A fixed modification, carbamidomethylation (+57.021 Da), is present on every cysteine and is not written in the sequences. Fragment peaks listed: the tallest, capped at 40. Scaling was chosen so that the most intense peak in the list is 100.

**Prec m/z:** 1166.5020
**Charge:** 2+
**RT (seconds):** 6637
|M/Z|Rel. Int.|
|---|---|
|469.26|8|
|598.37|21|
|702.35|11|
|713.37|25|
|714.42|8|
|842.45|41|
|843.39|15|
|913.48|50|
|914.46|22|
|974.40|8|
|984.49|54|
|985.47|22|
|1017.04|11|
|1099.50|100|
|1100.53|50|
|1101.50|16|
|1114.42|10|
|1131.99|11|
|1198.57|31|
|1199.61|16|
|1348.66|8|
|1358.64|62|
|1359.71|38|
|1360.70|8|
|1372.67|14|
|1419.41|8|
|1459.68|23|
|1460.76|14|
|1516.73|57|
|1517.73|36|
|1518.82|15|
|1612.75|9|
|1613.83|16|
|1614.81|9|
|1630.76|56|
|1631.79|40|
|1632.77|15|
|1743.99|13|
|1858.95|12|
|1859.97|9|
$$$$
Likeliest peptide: GE[Methyl]ICDINGTCVDAAEDEFFR (45%) or GEICD[Methyl]INGTCVDAAEDEFFR (40%) or none of these (15%)
Measured neutral mass: 2330.989 Da
Labelled peaks for the first candidate: y3 (469.26), y4 (598.37), b6 (702.35), y5 (713.37), y5 isotope (714.42), y6 (842.45), y6 isotope (843.39), y7 (913.48), y7 isotope (914.46), b9 (974.40), y8 (984.49), y8 isotope (985.47), y9 (1099.50), y9 isotope (1100.53), y10 (1198.57), y10 isotope (1199.61), b12 (1348.66), y11 (1358.64), y11 isotope (1359.71), y12 (1459.68), y12 isotope (1460.76), y13 (1516.73), y13 isotope (1517.73), y14-H2O (1612.75), y14 (1630.76), y14 isotope (1631.79), y15 (1743.99), y16 (1858.95), y16 isotope (1859.97)

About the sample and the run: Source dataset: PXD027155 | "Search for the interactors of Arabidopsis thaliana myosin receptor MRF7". The sample was prepared from Arabidopsis thaliana. Sample details: strain: Col-0; material: whole seedlings; genotype: wild type; treatment: GFP-Trap pull-down; time: 2 weeks; medium: half-strength MS agar; extract: GFP-Trap co-immunoprecipitate, in-gel trypsin digest. Digestion of the proteins employed trypsin. Data were collected with CID fragmentation on LTQ Orbitrap Velos. MS2 resolution: low (0.5 m/z tolerance).